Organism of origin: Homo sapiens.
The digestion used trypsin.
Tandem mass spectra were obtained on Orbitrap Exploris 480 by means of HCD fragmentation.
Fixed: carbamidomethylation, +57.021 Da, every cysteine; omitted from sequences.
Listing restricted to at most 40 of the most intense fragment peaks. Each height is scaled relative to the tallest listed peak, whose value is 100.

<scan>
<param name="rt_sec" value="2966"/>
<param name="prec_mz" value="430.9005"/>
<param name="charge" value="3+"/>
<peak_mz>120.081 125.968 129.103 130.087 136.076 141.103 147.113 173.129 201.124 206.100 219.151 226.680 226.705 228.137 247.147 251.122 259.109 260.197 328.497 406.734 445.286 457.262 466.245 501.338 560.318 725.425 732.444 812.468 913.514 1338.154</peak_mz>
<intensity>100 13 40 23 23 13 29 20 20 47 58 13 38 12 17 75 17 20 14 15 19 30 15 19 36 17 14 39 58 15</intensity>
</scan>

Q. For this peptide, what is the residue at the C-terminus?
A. K, that is, lysine.

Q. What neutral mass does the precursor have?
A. That works out to 1289.680 Da: (m/z − 1.00728) × 3.

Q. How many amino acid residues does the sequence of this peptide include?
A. Its length is 11 residues.

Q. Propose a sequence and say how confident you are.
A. MFVTSSHLQLK (high)

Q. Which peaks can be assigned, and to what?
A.
120.081,Imm-F
251.122,a2+
913.514,y8+
129.103,y1-H2O+
812.468,y7+
457.262,y8++
147.113,y1+
130.087,y1-NH3+
201.124,internal VT
173.129,internal VT-CO
260.197,y2+
501.338,y4+
725.425,y6+
406.734,y7++
466.245,internal SHLQ

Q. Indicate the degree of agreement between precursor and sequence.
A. Calculated m/z: 430.9007; error: -0.4 ppm.

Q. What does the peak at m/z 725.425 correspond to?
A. The identity of the m/z 725.425 peak is y6+: the last 6 residues (SHLQLK), charge 1+.